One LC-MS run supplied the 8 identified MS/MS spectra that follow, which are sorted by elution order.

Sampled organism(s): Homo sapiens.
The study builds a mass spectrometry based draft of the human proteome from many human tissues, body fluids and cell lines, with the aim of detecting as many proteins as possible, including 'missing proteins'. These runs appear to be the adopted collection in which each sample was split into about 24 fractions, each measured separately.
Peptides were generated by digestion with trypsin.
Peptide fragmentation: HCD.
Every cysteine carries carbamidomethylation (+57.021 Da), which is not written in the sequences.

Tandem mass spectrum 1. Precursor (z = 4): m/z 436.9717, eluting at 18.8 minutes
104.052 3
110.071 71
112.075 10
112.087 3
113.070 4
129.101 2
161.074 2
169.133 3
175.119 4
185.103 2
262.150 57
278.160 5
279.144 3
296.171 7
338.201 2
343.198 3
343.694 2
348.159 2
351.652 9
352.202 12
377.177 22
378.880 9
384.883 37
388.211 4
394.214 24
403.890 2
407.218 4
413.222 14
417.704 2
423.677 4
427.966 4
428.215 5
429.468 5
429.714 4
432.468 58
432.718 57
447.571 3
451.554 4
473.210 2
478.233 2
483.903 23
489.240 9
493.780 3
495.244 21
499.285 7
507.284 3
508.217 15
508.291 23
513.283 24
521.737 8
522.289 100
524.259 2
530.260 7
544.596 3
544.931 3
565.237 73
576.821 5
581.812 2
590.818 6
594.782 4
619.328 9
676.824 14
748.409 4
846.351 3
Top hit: [+42.0106]-PRPPGRPVSGHGMDSR
Probability correct: 99%
Competing matches: none close
Bond coverage: 12 of 15; From protein: Dual specificity mitogen-activated protein kinase kinase 2 (MAP2K2, P36507); Order taken from the database: P1-R2, P4-R6
Fragment annotation: {"y1": 175.119, "y2": 262.150, "y3": 377.177, "y4": 508.217, "y5": 565.237, "y6 2+": 351.652, "y8": 846.351, "y8 2+": 423.677, "y9 2+": 473.210, "y10 2+": 521.737, "y10 3+": 348.159, "y13 2+": 676.824, "y13 3+": 451.554, "y14 3+": 483.903, "b2": 296.171, "b6 2+": 352.202, "b9 2+": 493.780, "b10 2+": 522.289, "b11 2+": 590.818, "b11 3+": 394.214, "b12 2+": 619.328, "b12 3+": 413.222, "b14 3+": 495.244, "b15 3+": 524.259, "b2-H2O": 278.160, "b2-NH3": 279.144, "b6-H2O 2+": 343.198, "b10-H2O 2+": 513.283, "b11-H2O 2+": 581.812, "a1": 112.075, "precursor-H2O 4+": 432.468, "precursor-NH3 4+": 432.718, "immonium M": 104.052, "immonium H": 110.071, "immonium R-NH3": 112.087}

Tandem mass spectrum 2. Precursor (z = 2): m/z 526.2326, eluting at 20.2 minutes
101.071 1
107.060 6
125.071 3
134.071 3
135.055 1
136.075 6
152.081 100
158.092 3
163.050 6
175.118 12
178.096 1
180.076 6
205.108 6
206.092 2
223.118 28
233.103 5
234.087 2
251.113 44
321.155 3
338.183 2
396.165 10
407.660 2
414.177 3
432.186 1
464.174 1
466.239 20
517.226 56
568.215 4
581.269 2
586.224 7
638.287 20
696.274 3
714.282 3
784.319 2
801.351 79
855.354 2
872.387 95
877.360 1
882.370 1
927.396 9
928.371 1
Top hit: [+42.0106]-HAYGDQYR
Probability correct: 99%
Competing matches: none close
Bond coverage: 7 of 7; From protein: Isocitrate dehydrogenase [NADP] cytoplasmic (IDH1, O75874); Order taken from the database: none
Fragment annotation: {"y1": 175.118, "y2": 338.183, "y3": 466.239, "y4": 581.269, "y5": 638.287, "y6": 801.351, "y7": 872.387, "b1": 180.076, "b2": 251.113, "b3": 414.177, "b5": 586.224, "b6": 714.282, "y1-NH3": 158.092, "y2-NH3": 321.155, "y6-NH3": 784.319, "y7-NH3": 855.354, "b2-H2O": 233.103, "b3-H2O": 396.165, "b5-H2O": 568.215, "b6-H2O": 696.274, "a1": 152.081, "a2": 223.118, "precursor-H2O 2+": 517.226, "internal-YGDQ": 464.174, "immonium Q": 101.071, "immonium Y": 136.075}

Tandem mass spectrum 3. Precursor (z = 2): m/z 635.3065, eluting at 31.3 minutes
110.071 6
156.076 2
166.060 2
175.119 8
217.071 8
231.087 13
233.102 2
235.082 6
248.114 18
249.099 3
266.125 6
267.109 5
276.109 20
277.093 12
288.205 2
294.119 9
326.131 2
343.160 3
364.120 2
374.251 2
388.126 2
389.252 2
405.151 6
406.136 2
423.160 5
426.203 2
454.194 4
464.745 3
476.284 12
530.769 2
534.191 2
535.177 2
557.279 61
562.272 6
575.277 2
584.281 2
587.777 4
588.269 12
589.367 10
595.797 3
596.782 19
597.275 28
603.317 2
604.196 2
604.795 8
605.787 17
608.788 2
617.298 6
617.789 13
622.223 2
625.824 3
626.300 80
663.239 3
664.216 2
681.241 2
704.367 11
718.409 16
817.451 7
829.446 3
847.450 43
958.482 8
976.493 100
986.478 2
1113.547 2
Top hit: [+42.0106]-NHEEEISTLR
Probability correct: 99%
Competing matches: none close
Bond coverage: 9 of 9; From protein: Keratin, type I cytoskeletal 19 (KRT19, P08727); Order taken from the database: none
Fragment annotation: {"y1": 175.119, "y2": 288.205, "y3": 389.252, "y4": 476.284, "y5": 589.367, "y6": 718.409, "y7": 847.450, "y8": 976.493, "y9": 1113.547, "y9 2+": 557.279, "b2": 294.119, "b3": 423.160, "b5": 681.241, "y7-H2O": 829.446, "y8-H2O": 958.482, "b2-H2O": 276.109, "b2-NH3": 277.093, "b3-H2O": 405.151, "b3-NH3": 406.136, "b4-H2O": 534.191, "b4-NH3": 535.177, "b5-H2O": 663.239, "b5-NH3": 664.216, "a2": 266.125, "precursor-H2O 2+": 626.300, "internal-HE-H2O": 249.099, "internal-HE": 267.109, "immonium H": 110.071}

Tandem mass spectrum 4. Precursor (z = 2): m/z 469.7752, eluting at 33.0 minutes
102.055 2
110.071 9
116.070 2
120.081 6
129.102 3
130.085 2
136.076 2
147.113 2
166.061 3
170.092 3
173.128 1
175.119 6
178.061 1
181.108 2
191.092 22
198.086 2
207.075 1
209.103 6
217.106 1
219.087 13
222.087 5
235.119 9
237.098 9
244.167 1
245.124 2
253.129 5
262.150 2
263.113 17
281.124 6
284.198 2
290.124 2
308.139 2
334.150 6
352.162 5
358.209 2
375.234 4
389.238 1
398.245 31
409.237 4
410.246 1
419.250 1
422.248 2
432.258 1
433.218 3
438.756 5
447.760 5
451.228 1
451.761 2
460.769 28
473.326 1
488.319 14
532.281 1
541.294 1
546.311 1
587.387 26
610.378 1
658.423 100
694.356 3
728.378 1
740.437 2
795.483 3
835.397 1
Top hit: [+42.0106]-THAVILSR
Probability correct: 99%
Competing matches: none close
Bond coverage: 7 of 7; From protein: Secernin-2 (SCRN2, Q96FV2); Order taken from the database: none
Fragment annotation: {"y1": 175.119, "y2": 262.150, "y3": 375.234, "y4": 488.319, "y5": 587.387, "y6": 658.423, "y7": 795.483, "y7 2+": 398.245, "b2": 281.124, "b3": 352.162, "b4": 451.228, "y2-NH3": 245.124, "y3-NH3": 358.209, "y7-H2O 2+": 389.238, "b2-H2O": 263.113, "b3-H2O": 334.150, "b4-H2O": 433.218, "a1": 116.070, "a2": 253.129, "precursor-H2O 2+": 460.769, "internal-HA-CO": 181.108, "internal-HA": 209.103, "internal-AVI": 284.198, "immonium H": 110.071}

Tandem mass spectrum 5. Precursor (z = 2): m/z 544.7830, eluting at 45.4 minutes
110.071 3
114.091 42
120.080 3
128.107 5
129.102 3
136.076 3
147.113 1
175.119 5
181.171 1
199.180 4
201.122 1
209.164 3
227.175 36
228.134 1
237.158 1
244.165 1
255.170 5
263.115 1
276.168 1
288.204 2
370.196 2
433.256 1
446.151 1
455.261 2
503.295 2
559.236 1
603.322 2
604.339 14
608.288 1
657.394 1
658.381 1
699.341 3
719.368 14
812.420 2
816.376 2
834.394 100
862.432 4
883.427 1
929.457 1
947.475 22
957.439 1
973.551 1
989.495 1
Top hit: [+42.0106]-VIDDTNITR
Probability correct: 99%
Competing matches: none close
Bond coverage: 7 of 8; From protein: Keratin, type I cytoskeletal 18 (KRT18, P05783); Order taken from the database: N6-I7
Fragment annotation: {"y1": 175.119, "y2": 276.168, "y4": 503.295, "y5": 604.339, "y6": 719.368, "y7": 834.394, "y8": 947.475, "b2": 255.170, "b3": 370.196, "y7-H2O": 816.376, "b2-H2O": 237.158, "a1": 114.091, "a2": 227.175, "internal-NI": 228.134, "internal-DDTN": 446.151}

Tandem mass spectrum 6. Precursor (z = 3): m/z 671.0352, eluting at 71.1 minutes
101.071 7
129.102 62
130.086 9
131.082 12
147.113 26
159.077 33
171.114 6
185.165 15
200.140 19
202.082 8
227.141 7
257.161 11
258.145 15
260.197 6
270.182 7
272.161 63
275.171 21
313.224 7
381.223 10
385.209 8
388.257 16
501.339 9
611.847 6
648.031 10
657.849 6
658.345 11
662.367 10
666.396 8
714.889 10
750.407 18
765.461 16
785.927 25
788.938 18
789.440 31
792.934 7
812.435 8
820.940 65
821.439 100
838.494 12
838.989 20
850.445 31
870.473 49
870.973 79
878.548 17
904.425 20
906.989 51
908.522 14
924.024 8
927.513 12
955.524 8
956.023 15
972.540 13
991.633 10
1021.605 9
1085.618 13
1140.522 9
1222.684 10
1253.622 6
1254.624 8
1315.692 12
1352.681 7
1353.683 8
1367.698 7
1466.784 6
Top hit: TGLVGM[+15.9949]LTHLDDLQLIQK
Probability correct: 99%
Competing matches: none close
Bond coverage: 12 of 17; From protein: B box and SPRY domain-containing protein (BSPRY, Q5W0U4); Order taken from the database: G5-L7, D11-Q14
Fragment annotation: {"y1": 147.113, "y2": 275.171, "y3": 388.257, "y4": 501.339, "y8": 972.540, "y9": 1085.618, "y10": 1222.684, "y10 2+": 611.847, "y11 2+": 662.367, "y14 2+": 820.940, "y15 2+": 870.473, "y17 2+": 955.524, "b2": 159.077, "b3": 272.161, "b15 2+": 812.435, "y1-H2O": 129.102, "y1-NH3": 130.086, "y2-H2O": 257.161, "y2-NH3": 258.145, "y14-CH4SO 2+": 788.938, "a2": 131.082, "internal-GLV": 270.182, "immonium Q": 101.071, "y14-CH4SO 2+ 13C": 789.440, "y14 2+ 13C": 821.439, "y15 2+ 13C": 870.973, "y17 2+ 13C": 956.023}

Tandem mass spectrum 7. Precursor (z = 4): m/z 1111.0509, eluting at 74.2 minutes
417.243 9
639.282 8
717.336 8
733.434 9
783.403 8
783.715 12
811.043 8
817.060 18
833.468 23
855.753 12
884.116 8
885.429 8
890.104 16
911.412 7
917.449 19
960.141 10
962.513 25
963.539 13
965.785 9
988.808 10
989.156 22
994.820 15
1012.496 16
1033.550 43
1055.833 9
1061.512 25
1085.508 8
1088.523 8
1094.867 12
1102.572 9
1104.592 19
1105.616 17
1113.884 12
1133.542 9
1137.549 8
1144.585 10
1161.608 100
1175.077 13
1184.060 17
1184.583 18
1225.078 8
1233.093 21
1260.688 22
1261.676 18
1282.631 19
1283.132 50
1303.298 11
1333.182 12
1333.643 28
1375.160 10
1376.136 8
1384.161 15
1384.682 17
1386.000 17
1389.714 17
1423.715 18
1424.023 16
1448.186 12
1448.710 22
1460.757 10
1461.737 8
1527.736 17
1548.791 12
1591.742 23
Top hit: KNREELDKYWSQQIEESTTVVTTQSAEVGAAETTLTELR
Probability correct: 90%
Competing matches: none close
Bond coverage: 13 of 38; From protein: Keratin, type I cytoskeletal 18 (KRT18, P05783); Order taken from the database: K1-D7, K8-V20, T23-S25, T33-T36, E37-R39
Fragment annotation: {"y3": 417.243, "y7": 833.468, "y8": 962.513, "y9": 1033.550, "y10": 1104.592, "y11": 1161.608, "y12": 1260.688, "y13": 1389.714, "y14": 1460.757, "b7": 885.429, "b20 2+": 1233.093, "b21 2+": 1282.631, "b22 2+": 1333.182, "y11-NH3": 1144.585, "y27-H2O 2+": 1423.715, "b23-NH3 2+": 1375.160, "b21 2+ 13C": 1283.132}

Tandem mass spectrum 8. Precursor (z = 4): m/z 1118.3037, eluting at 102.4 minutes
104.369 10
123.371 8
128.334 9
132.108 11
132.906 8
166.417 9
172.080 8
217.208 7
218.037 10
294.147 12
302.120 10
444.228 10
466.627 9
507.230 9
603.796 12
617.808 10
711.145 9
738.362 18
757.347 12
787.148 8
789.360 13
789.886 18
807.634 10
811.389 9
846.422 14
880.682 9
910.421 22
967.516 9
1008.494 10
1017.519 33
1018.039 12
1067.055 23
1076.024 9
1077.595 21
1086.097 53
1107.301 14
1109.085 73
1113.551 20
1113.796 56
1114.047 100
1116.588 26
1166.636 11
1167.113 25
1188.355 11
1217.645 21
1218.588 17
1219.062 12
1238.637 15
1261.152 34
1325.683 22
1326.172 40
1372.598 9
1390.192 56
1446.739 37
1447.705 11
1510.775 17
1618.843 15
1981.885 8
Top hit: NREELDKYWSQQIEESTTVVTTQSAEVGAAETTLTELRR via the M+1 peak
Probability correct: 85%
Competing matches: none close
Bond coverage: 13 of 38; From protein: Keratin, type I cytoskeletal 18 (KRT18, P05783); Order taken from the database: N1-D6, K7-W9, S10-Q11, T22-R39
Fragment annotation: {"y19 2+": 1017.519, "y20 2+": 1067.055, "y21 2+": 1116.588, "y22 2+": 1167.113, "y23 2+": 1217.645, "y24 2+": 1261.152, "y25 2+": 1325.683, "y26 2+": 1390.192, "y27 2+": 1446.739, "y28 2+": 1510.775, "b6": 757.347, "b9 2+": 617.808, "b12 2+": 789.360, "b14 2+": 910.421, "b20 2+": 1218.588, "b21 3+": 846.422, "precursor-H2O 4+": 1113.551, "precursor-NH3 4+": 1113.796, "precursor-NH3 4+ 13C": 1114.047}